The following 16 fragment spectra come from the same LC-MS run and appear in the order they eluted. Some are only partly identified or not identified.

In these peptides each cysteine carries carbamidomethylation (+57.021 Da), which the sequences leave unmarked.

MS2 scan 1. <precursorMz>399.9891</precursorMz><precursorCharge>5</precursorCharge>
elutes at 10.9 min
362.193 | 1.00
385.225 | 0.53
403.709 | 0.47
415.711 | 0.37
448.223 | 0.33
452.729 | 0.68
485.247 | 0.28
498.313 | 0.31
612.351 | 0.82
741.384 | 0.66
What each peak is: y3 = 385.23, y4 = 498.31, y5 = 612.35, y6 = 741.38, y7²⁺ = 452.73, y6-H2O²⁺ = 362.19, b8-H3PO4²⁺ = 448.22
Peptide: TS[Phospho]SKHKEDVYENLHTK
Probability correct: 30%
Competing matches: TSS[Phospho]KHKEDVYENLHTK 30%; T[Phospho]SSKHKEDVYENLHTK 25%
Localization is not certain.

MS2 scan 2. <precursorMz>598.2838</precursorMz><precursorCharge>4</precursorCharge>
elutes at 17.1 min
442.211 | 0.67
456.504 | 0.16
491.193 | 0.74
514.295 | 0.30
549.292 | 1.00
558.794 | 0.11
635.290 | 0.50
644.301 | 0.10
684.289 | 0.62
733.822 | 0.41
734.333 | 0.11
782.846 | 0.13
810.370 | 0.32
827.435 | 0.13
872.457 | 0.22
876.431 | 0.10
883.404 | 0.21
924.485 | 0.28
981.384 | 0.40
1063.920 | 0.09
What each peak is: y5 = 514.30, y8 = 827.44, y9 = 924.49, y17²⁺ = 872.46, b11²⁺ = 684.29, b12²⁺ = 733.82, b11-H3PO4²⁺ = 635.29
Peptide: RRS[Phospho]S[Phospho]PSARPPDVPGQQPQAAK
Probability correct: 65%
Competing matches: RRSS[Phospho]PS[Phospho]ARPPDVPGQQPQAAK 20%
Localization is not certain.

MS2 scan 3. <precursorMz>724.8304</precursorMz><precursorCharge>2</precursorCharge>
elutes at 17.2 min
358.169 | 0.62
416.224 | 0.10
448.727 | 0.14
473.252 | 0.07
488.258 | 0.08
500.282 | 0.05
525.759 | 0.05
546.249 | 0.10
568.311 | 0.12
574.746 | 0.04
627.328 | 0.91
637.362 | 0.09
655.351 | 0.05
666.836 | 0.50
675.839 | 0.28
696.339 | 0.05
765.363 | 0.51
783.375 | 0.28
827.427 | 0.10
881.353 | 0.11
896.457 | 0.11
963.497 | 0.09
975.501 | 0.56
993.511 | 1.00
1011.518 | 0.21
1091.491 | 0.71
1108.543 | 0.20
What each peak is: y4 = 416.22, y5 = 473.25, y7 = 627.33, y9 = 881.35, y11 = 1091.49, y11²⁺ = 546.25, b4 = 358.17, b6 = 568.31, b7 = 655.35, y8-H3PO4 = 696.34, y9-H3PO4 = 783.38, y10-H3PO4 = 896.46, y10-H3PO4²⁺ = 448.73, y11-H3PO4 = 993.51, y12-H3PO4 = 1108.54, precursor-H3PO4²⁺ = 675.84
Peptide: GGKDPLSS[Phospho]PGGPGSR
Probability correct: 95%
Competing matches: none found
Mods: phosphorylation on S8; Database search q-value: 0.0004

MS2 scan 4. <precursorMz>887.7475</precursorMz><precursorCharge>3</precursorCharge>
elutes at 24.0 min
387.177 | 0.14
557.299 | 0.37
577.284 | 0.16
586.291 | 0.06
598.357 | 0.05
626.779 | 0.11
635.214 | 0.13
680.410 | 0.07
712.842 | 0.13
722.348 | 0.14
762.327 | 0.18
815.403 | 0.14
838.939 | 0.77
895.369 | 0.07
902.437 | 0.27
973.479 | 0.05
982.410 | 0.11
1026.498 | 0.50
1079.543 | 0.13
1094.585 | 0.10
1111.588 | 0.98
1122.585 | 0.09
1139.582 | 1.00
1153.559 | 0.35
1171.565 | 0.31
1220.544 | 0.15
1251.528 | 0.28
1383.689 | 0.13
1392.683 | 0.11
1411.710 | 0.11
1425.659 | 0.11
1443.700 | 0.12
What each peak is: y9 = 815.40, y10 = 902.44, y11 = 973.48, y13 = 1171.57, y13²⁺ = 586.29, b11 = 1026.50, b12 = 1139.58, y13-H2O = 1153.56, y13-H2O²⁺ = 577.28, y16-H3PO4²⁺ = 712.84, b15-H3PO4 = 1392.68, a12 = 1111.59
Peptide: ATASPRPSSGNIPSS[Phospho]PTASGGGSPTSPR
Probability correct: 60%
Competing matches: ATASPRPSSGNIPS[Phospho]SPTASGGGSPTSPR 15%; ATASPRPSSGNIPSSPT[Phospho]ASGGGSPTSPR 10%
Localization is not certain.

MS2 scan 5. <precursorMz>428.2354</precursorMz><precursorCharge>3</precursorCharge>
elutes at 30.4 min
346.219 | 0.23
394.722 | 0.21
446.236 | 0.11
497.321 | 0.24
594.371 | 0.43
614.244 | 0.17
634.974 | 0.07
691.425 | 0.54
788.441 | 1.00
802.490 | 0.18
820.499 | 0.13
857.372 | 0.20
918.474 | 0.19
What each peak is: y4 = 497.32, y5 = 594.37, y6 = 691.43, y6²⁺ = 346.22
Peptide: TLIPS[Phospho]PPPRPK
Probability correct: 60%
Competing matches: T[Phospho]LIPSPPPRPK 30%
Localization is not certain.

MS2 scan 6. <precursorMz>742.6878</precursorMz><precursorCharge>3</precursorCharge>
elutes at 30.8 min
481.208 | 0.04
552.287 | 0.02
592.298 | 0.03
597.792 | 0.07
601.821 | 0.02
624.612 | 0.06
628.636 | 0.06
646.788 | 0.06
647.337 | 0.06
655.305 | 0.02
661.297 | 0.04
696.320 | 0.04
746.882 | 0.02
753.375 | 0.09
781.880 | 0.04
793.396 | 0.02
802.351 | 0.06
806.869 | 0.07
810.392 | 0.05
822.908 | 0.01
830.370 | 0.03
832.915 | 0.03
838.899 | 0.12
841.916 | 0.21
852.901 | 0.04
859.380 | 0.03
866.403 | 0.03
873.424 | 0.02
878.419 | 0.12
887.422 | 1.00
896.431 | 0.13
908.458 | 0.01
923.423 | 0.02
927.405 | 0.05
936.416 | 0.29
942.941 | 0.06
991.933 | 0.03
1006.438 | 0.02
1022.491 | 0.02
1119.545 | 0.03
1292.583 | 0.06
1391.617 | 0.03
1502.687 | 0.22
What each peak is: y8 = 1006.44, y12²⁺ = 646.79, y13 = 1391.62, y13²⁺ = 696.32, y15²⁺ = 802.35, y17²⁺ = 859.38, y19²⁺ = 936.42, y19³⁺ = 624.61, y6-H3PO4 = 655.31, y8-H3PO4 = 908.46, y12-H3PO4²⁺ = 597.79, y13-H3PO4²⁺ = 647.34, y15-H3PO4²⁺ = 753.38, y16-H3PO4²⁺ = 781.88, y17-H3PO4²⁺ = 810.39, y18-H3PO4²⁺ = 838.90, y19-H3PO4²⁺ = 887.42, y19-H2O²⁺ = 927.41, y20-NH3²⁺ = 991.93, int(PGGGPD) = 481.21
Peptide: LLQPGGGPDVGTGAPRPGCS[Phospho]PR
Probability correct: 90%
Competing matches: none found
Mods: phosphorylation on S20; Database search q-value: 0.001

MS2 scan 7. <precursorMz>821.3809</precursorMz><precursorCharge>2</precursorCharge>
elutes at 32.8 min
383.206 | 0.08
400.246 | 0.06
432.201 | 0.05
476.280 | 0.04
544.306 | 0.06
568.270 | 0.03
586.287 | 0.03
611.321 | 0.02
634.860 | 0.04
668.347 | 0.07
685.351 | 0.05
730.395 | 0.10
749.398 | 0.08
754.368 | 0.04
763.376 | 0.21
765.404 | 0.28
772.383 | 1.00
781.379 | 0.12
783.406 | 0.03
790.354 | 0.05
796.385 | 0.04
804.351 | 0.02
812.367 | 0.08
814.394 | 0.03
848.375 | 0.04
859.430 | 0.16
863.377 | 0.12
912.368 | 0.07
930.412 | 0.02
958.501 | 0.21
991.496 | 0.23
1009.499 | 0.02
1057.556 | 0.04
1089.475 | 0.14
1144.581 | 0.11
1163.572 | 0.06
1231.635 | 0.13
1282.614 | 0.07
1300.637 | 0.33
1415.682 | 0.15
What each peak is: y5 = 544.31, y6 = 730.40, y7 = 859.43, y8 = 958.50, y9 = 1057.56, y10 = 1144.58, y11 = 1231.64, b8 = 912.37, y13-H3PO4 = 1415.68, b6-H3PO4 = 586.29, b7-H3PO4 = 685.35, b8-H3PO4 = 814.39, b12-H3PO4 = 1300.64, precursor-H3PO4²⁺ = 772.38, precursor-H2O²⁺ = 812.37
Peptide: KDS[Phospho]SSVVEWTQAPK
Probability correct: 65%
Competing matches: KDSS[Phospho]SVVEWTQAPK 30%; KDSSS[Phospho]VVEWTQAPK 5%
Localization is not certain.

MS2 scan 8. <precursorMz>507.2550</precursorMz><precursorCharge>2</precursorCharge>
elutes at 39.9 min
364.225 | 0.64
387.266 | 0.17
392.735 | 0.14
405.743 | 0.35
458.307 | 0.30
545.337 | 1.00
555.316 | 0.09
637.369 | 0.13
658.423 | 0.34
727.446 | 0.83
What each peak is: y3 = 387.27, y4 = 458.31, y5 = 545.34, y6 = 658.42, y7-H3PO4 = 727.45, y7-H3PO4²⁺ = 364.23
Peptide: STS[Phospho]LSALVR
Probability correct: 95%
Competing matches: none found
Mods: phosphorylation on S3

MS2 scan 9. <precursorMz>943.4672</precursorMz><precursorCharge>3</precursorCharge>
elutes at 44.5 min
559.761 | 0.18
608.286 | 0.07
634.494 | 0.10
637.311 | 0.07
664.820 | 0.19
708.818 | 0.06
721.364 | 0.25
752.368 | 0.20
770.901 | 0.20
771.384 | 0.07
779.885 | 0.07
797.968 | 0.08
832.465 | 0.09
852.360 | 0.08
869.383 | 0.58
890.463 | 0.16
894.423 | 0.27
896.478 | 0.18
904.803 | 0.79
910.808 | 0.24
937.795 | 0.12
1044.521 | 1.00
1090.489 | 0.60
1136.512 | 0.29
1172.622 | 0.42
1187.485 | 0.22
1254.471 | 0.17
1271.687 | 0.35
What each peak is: y9 = 1044.52, y10 = 1172.62, y11 = 1271.69, y14²⁺ = 797.97, b8 = 869.38, y15-H3PO4²⁺ = 832.47, b8-NH3 = 852.36, b11-H3PO4 = 1136.51, precursor-H3PO4³⁺ = 910.81, precursor-NH3³⁺ = 937.80
Peptide: RTGSDHTNPTS[Phospho]PLLVKPSDLLEENK
Probability correct: 80%
Competing matches: RTGSDHTNPT[Phospho]SPLLVKPSDLLEENK 5%
Localization is not certain.

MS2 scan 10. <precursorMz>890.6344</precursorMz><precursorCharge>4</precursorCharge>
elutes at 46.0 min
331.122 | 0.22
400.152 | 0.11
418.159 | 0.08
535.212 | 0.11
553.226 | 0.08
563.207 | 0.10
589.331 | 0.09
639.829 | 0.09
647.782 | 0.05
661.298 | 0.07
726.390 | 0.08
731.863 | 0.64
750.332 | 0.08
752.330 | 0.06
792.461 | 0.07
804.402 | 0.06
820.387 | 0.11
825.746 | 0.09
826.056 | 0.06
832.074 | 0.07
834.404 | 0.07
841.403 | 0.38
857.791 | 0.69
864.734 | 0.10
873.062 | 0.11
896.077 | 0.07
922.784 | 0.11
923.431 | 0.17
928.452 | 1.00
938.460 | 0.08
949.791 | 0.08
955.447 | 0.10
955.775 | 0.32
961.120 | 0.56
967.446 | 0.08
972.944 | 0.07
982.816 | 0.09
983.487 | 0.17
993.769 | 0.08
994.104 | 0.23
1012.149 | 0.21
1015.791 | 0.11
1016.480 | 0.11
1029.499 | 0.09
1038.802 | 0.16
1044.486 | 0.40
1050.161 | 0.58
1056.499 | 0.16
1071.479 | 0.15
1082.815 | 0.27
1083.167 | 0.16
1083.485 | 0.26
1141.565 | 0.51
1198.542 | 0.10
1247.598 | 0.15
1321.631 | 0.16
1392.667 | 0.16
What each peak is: y6 = 589.33, y7 = 726.39, y11 = 1141.57, y12²⁺ = 639.83, y14²⁺ = 731.86, y18²⁺ = 972.94, y27³⁺ = 993.77, b3 = 331.12, b4 = 418.16, b11²⁺ = 647.78, y19-H3PO4²⁺ = 967.45, y26-H3PO4²⁺ = 1392.67, b4-H2O = 400.15, b5-H2O = 563.21, y27³⁺+i = 994.10
Peptide: SQDSYPVS[Phospho]PRPFSSPSMS[Phospho]PSHGMNIHNLASGK
Probability correct: 25%
Competing matches: SQDSYPVS[Phospho]PRPFSS[Phospho]PSMSPSHGMNIHNLASGK 20%; SQDSYPVSPRPFSS[Phospho]PSMS[Phospho]PSHGMNIHNLASGK 10%; SQDSYPVS[Phospho]PRPFSSPS[Phospho]MSPSHGMNIHNLASGK 5%
Localization is not certain.

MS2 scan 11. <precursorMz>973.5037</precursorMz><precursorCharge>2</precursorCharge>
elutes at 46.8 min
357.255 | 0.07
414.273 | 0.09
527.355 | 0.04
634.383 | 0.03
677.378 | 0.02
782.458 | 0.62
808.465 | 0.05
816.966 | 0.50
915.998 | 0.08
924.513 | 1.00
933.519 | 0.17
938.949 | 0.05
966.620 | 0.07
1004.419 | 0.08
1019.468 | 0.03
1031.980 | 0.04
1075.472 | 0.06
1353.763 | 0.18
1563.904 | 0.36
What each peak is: y3 = 357.26, y4 = 414.27, y5 = 527.36, y9 = 966.62, y12 = 1353.76, y12²⁺ = 677.38, y14 = 1563.90, y14²⁺ = 782.46, y15-H3PO4²⁺ = 816.97, precursor-H3PO4²⁺ = 924.51
Peptide: SQS[Phospho]PINCIRPSVLGPLK
Probability correct: 90%
Competing matches: none found
Mods: phosphorylation on S3

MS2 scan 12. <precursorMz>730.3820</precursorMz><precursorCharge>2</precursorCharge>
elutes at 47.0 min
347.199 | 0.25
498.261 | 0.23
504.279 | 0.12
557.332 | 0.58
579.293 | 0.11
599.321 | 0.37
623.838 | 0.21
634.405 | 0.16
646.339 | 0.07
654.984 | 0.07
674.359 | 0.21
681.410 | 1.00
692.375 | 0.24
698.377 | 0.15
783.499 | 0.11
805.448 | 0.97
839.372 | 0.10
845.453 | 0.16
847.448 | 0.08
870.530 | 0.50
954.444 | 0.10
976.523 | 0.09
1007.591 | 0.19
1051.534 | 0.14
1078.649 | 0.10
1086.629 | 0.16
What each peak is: y5 = 557.33, y7 = 783.50, y8 = 870.53, y9 = 1007.59, b6-H3PO4 = 579.29, b7-H3PO4 = 692.38, b11-H3PO4 = 1086.63
Peptide: S[Phospho]LTAHSLLPLAEK
Probability correct: 80%
Competing matches: SLT[Phospho]AHSLLPLAEK 20%
Localization is not certain.

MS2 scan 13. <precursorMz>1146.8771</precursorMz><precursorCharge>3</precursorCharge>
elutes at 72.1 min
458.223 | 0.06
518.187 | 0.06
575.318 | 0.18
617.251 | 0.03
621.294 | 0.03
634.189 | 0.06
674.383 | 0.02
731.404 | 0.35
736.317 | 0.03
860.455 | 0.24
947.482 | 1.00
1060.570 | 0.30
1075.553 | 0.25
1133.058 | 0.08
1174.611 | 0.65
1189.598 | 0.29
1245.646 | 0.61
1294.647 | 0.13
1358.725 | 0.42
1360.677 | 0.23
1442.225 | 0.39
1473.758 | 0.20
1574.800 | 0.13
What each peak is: y5 = 575.32, y6 = 674.38, y7 = 731.40, y8 = 860.46, y9 = 947.48, y10 = 1060.57, y11 = 1174.61, y12 = 1245.65, y13 = 1358.73, y14 = 1473.76, y15 = 1574.80, b4 = 458.22, b5 = 621.29, b6 = 736.32, y22-H3PO4²⁺ = 1075.55, y23-H3PO4²⁺ = 1133.06, y24-H3PO4²⁺ = 1189.60, y27-H3PO4²⁺ = 1360.68, y28-H3PO4²⁺ = 1442.23
Peptide: SLEQYDQVLDGAHGAS[Phospho]LTDLANLSEGVSLAER
Probability correct: 98%
Competing matches: none found
Mods: phosphorylation on S16; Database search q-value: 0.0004

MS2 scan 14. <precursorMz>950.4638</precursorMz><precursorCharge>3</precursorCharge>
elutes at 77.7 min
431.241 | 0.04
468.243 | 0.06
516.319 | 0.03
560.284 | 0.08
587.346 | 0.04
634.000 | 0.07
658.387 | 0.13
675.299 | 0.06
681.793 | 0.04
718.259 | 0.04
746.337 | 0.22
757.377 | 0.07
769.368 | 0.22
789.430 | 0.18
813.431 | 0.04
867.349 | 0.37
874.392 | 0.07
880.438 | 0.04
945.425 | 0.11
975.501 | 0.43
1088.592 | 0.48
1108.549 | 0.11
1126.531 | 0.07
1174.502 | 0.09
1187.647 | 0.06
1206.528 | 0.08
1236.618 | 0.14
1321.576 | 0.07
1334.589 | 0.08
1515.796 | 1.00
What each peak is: y4 = 516.32, y5 = 587.35, y6 = 658.39, y7 = 789.43, y8 = 975.50, y9 = 1088.59, y10 = 1187.65, y14 = 1515.80, b7 = 867.35, b10 = 1206.53, b11 = 1334.59, y15-H2O²⁺ = 813.43, b7-H3PO4 = 769.37, b10-H3PO4 = 1108.55, b11-H3PO4 = 1236.62, int(QPLE) = 468.24
Peptide: TRWS[Phospho]GAQPLEQPSGSVLWMAAEVIR
Probability correct: 75%
Competing matches: T[Phospho]RWSGAQPLEQPSGSVLWMAAEVIR 15%
Localization is not certain.

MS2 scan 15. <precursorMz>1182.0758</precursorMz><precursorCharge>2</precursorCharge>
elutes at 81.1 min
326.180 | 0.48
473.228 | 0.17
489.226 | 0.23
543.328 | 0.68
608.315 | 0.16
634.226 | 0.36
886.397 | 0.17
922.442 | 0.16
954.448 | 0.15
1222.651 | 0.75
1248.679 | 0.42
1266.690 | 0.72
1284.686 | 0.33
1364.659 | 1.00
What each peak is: y5 = 543.33, y8 = 922.44, y12 = 1364.66, b7 = 886.40, y12-H3PO4 = 1266.69
Peptide: FPLDYYSIPFPTPTT[Phospho]PLTGR
Probability correct: 50%
Competing matches: FPLDYYSIPFPTPT[Phospho]TPLTGR 10%
Localization is not certain.

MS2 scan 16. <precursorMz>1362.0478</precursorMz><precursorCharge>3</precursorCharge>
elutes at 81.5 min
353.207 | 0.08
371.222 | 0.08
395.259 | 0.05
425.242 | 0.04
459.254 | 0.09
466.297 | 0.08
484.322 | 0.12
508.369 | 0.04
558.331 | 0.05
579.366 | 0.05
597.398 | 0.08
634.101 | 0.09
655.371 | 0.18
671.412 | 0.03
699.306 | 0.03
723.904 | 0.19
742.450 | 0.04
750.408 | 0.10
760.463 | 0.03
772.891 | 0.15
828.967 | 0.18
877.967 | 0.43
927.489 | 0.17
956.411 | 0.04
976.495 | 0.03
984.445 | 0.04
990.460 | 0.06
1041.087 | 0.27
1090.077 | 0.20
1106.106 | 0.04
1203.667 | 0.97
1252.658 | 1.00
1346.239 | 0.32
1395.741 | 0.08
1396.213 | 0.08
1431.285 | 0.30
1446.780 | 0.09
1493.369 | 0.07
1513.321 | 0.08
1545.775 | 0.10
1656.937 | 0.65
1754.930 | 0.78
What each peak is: y5 = 459.25, y6 = 558.33, y7 = 655.37, y10 = 990.46, y15²⁺ = 772.89, y17 = 1754.93, y17²⁺ = 877.97, y18²⁺ = 927.49, y21²⁺ = 1090.08, y24²⁺ = 1252.66, b4 = 371.22, b5 = 484.32, b6 = 597.40, b7 = 760.46, y15-H3PO4 = 1446.78, y15-H3PO4²⁺ = 723.90, y17-H3PO4 = 1656.94, y17-H3PO4²⁺ = 828.97, y19-NH3²⁺ = 976.50, y21-H3PO4²⁺ = 1041.09, y24-H3PO4²⁺ = 1203.67, y27-H3PO4²⁺ = 1346.24, y29-H3PO4²⁺ = 1431.29, b5-H2O = 466.30, b7-H2O = 742.45, int(EVPV) = 425.24
Peptide: LASVLLYSDYGIGEVPVEPLDVPLPSTIRPAS[Phospho]PVAGSPK
Probability correct: 90%
Competing matches: none found
Mods: phosphorylation on S32; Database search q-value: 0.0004

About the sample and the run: Sample: Homo sapiens. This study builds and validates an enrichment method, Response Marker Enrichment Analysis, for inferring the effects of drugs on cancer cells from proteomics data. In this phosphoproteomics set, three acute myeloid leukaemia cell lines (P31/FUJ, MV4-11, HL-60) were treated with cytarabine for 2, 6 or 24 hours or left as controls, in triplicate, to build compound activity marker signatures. Experimental condition: strain: MV4-11; material: acute myeloid leukaemia cell line cells; health: acute myeloid leukaemia; extract: phosphopeptide enrichment (TiO2). The protease used was trypsin. For these measurements the instrument was Q Exactive.